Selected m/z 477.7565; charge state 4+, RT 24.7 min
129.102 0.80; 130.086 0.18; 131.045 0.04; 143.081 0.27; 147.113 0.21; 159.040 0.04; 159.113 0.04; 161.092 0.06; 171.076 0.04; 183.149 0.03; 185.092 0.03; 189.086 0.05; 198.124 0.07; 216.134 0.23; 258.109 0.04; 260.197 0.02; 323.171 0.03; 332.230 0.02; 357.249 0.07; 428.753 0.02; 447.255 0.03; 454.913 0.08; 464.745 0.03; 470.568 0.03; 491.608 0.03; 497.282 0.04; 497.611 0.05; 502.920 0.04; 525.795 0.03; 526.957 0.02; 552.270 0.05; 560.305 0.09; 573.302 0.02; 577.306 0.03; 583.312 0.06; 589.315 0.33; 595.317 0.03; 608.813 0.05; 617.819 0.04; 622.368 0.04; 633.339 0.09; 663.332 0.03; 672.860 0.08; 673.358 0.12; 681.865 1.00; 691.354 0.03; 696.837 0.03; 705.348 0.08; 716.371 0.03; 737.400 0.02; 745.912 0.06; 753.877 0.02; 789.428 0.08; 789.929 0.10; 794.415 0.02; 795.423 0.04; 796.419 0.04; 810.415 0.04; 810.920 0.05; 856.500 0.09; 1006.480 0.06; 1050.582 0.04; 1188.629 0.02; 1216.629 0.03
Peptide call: [+43.0058]-VSTSKPSQGHGQRSAPLK 85% or anything else 15%
Mods: carbamylation on the N-terminus; Elemental formula: C79H134N28O27; Theoretical neutral mass: 1906.9973 Da; Cleavages seen: 12 of 17; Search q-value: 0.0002; From protein: BRCA2-interacting transcriptional repressor EMSY (LOC113493186, A0A7E5VEX5); Protein's organism: Trichoplusia ni; Measured neutral mass: 1906.997 Da; Residues whose order the peaks leave open: S7-Q8, G11-A15
Annotated peaks:
* 147.113 = y1
* 260.197 = y2
* 357.249 = y3
* 856.500 = y8
* 428.753 = y8 2+
* 497.282 = y9 2+
* 1050.582 = y10
* 525.795 = y10 2+
* 633.339 = y12 2+
* 681.865 = y13 2+
* 454.913 = y13 3+
* 745.912 = y14 2+
* 497.611 = y14 3+
* 789.428 = y15 2+
* 560.305 = y16 3+
* 589.315 = y17 3+
* 143.081 = b1
* 129.102 = y1-H2O
* 130.086 = y1-NH3
* 672.860 = y13-H2O 2+
* 673.358 = y13-NH3 2+
* 737.400 = y14-NH3 2+
* 161.092 = int(ST-CO)
* 171.076 = int(ST-H2O)
* 185.092 = int(PS)
* 189.086 = int(ST)
* 198.124 = int(SK-H2O)
* 216.134 = int(SK)
* 789.929 = y15 2+ 13C

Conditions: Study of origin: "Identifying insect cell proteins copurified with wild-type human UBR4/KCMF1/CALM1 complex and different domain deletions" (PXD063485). The biological source of the sample is Trichoplusia ni. Experimental condition: strain: High Five cells; material: purified recombinant human UBR4/KCMF1/CALM1 complex with copurified insect proteins; extract: HisTrap affinity and size-exclusion purification. The protein sample was treated with trypsin for digestion. How were the spectra acquired? On Orbitrap Exploris 480, using HCD.